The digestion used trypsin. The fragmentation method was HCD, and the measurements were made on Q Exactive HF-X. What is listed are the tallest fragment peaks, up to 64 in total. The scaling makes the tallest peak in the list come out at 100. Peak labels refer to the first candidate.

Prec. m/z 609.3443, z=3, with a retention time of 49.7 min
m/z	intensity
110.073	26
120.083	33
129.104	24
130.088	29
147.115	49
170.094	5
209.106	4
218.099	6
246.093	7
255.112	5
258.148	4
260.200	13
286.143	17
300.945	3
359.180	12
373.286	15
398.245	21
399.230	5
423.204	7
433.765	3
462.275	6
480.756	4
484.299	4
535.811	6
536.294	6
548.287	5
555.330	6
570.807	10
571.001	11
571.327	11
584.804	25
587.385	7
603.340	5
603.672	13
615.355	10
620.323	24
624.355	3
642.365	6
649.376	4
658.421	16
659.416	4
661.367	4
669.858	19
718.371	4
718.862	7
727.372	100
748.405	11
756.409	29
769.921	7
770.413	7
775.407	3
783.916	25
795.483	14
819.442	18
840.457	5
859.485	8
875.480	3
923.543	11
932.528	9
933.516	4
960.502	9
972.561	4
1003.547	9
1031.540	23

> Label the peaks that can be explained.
{"147.12": "y1", "260.20": "y2", "373.29": "y3", "587.39": "y5", "658.42": "y6", "795.48": "y7", "398.25": "y7++", "433.77": "y8++", "923.54": "y9", "462.28": "y9++", "535.81": "y10++", "571.00": "y16+++", "484.30": "b4", "555.33": "b5", "642.37": "b6", "756.41": "b7", "960.50": "b9", "480.76": "b9++", "1031.54": "b10", "584.80": "b11++", "620.32": "b12++", "669.86": "b13++", "727.37": "b14++", "783.92": "b15++", "840.46": "b16++", "129.10": "y1-H2O", "130.09": "y1-NH3", "255.11": "b2-NH3", "624.36": "b6-H2O", "718.37": "b14-H2O++", "718.86": "b14-NH3++", "775.41": "b15-NH3++", "1003.55": "a10", "603.34": "prec-H2O+++", "603.67": "prec-NH3+++", "209.11": "internal AH", "286.14": "internal AVD", "399.23": "internal AVDL", "423.20": "internal HAVD", "110.07": "imm(H)", "120.08": "imm(F)"}

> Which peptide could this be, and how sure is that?
DRVLASNFGAHAVDLLK 99%